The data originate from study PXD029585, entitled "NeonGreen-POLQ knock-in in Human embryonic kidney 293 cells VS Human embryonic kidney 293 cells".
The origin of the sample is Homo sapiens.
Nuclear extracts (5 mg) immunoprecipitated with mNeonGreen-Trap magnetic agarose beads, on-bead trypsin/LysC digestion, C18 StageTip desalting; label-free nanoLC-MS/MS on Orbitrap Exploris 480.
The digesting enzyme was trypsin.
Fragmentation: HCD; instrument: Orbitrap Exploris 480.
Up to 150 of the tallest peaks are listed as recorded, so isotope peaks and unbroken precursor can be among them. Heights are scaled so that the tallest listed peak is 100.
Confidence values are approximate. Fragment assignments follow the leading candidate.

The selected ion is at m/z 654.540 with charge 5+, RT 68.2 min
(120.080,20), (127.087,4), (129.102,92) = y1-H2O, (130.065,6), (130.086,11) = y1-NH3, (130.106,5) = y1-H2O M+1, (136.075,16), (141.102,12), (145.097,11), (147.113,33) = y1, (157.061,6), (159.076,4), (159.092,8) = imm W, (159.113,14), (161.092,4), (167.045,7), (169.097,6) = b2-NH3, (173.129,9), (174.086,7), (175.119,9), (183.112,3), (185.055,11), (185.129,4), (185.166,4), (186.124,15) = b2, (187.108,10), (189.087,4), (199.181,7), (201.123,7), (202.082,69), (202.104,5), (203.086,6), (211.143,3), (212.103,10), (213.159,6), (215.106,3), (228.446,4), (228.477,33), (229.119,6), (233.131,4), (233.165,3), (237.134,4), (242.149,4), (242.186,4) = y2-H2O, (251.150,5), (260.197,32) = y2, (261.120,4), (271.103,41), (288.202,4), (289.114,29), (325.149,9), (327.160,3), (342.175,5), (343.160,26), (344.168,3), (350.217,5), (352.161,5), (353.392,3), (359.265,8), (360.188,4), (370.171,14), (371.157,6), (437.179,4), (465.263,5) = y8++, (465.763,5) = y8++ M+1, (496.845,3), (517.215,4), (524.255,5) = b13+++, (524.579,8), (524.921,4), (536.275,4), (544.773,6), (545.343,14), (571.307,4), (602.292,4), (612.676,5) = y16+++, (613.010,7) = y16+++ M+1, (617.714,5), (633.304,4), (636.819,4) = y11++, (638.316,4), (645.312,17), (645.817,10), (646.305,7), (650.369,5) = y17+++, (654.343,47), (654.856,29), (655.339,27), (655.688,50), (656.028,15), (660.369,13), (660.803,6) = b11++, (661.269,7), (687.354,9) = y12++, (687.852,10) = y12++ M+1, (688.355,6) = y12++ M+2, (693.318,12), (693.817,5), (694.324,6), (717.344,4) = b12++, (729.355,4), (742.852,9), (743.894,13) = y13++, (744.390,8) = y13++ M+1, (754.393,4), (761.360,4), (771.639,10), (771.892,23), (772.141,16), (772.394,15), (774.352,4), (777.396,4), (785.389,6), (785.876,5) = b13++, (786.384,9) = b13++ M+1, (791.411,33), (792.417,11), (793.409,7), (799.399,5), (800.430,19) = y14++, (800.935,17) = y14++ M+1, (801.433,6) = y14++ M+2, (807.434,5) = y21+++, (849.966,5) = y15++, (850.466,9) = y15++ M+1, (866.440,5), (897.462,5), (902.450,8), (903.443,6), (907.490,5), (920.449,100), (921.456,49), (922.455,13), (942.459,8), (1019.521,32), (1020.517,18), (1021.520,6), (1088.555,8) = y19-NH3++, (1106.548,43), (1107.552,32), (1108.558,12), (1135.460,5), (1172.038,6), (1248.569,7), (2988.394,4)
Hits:
* GKPNWEHLNEDLHVLITVEDAQNRAEIK	90%
Mods: none | Molecular formula: C143H226N42O46 | Theoretical neutral mass: 3267.6636 Da | Bond coverage: 12 of 27 | Source protein: KH domain-containing RNA-binding protein QKI (QKI, Q96PU8) | Location: 140-167
Probably mixed in: SNSVEMDWVLK, charge 2, m/z 654.32; its peaks: 202.082 [b2] | 289.114 [b3] | 359.265 [y3] | 545.343 [y4] | 660.369 [y5] | 791.411 [y6] | 920.449 [y7] | 1019.521 [y8] | 1106.548 [y9]